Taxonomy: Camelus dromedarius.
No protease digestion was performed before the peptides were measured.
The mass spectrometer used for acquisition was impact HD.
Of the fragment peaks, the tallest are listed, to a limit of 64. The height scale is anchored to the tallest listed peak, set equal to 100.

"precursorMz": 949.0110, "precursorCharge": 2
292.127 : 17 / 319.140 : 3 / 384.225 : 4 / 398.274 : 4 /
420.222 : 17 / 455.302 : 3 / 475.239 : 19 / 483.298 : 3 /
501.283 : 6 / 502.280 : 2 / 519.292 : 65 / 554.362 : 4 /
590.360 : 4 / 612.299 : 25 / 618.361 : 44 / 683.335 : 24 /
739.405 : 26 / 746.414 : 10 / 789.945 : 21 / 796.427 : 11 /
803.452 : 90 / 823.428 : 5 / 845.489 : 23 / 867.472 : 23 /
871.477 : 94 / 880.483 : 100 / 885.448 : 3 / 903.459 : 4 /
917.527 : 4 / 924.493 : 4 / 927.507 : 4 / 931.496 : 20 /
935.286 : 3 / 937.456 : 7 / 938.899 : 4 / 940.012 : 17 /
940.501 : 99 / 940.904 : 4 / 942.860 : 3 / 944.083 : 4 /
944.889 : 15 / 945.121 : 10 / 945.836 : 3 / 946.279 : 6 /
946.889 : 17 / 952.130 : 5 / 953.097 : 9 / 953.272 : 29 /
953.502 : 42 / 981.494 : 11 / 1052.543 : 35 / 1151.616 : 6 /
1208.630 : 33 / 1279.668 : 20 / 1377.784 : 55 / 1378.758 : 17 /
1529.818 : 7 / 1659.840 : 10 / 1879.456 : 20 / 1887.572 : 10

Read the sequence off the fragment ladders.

Precursor neutral mass is 1896.007 Da (m/z 949.0110, charge state 2+).

y series (read from the C-terminus; start 19.018, water plus a proton):
y2 319.140: +300.122 = a gap, perhaps H + Y, or N + W
y3 475.239: +156.099 = R
y4 612.299: +137.060 = H
y5 683.335: +71.036 = A
y6 796.427: +113.092 = L/I
y7 867.472: +71.045 = A
y9 1052.543: +185.071 = a gap, perhaps A + N, or G + Q
y10 1151.616: +99.073 = V
y11 1208.630: +57.014 = G
y12 1279.668: +71.038 = A
Going from the last y ion to the whole peptide (MH+): 617.35 = a gap, not read here

b ions read from the N-terminal end; the starting point is a proton (1.007):
b2 292.127: +291.120 = a gap, perhaps Q + Y
b3 420.222: +128.095 = K
b4 519.292: +99.070 = V
b5 618.361: +99.069 = V
b? 746.414: +128.053 = a gap, perhaps Q, or A + G
b? 845.489: +99.075 = V

Result: <291.120>KVVAGV<185.071>ALAHR<300.122>, incomplete where a mass is shown. I and L are not distinguished.

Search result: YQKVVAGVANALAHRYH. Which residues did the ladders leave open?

291.120: YQ, 291.122 by calculation
185.071: AN, 185.080 by calculation
300.122: YH, 300.122 by calculation
The peptide's calculated mass is 1896.012 Da.

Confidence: 99%
Peak labels: b2 = 292.13, y2 = 319.14, internal KVVA = 398.27, b3 = 420.22, y3 = 475.24, b4-H2O = 501.28, b4 = 519.29, y4 = 612.30, b5 = 618.36, y5 = 683.34, y14²⁺ = 739.41, b7 = 746.41, b15²⁺ = 789.95, y6 = 796.43, y15²⁺ = 803.45, b8 = 845.49, y7 = 867.47, b16²⁺ = 871.48, parent-H2O²⁺ = 940.01, parent-NH3²⁺ = 940.50, y8 = 981.49, y9 = 1052.54, y10 = 1151.62, y11 = 1208.63, y12 = 1279.67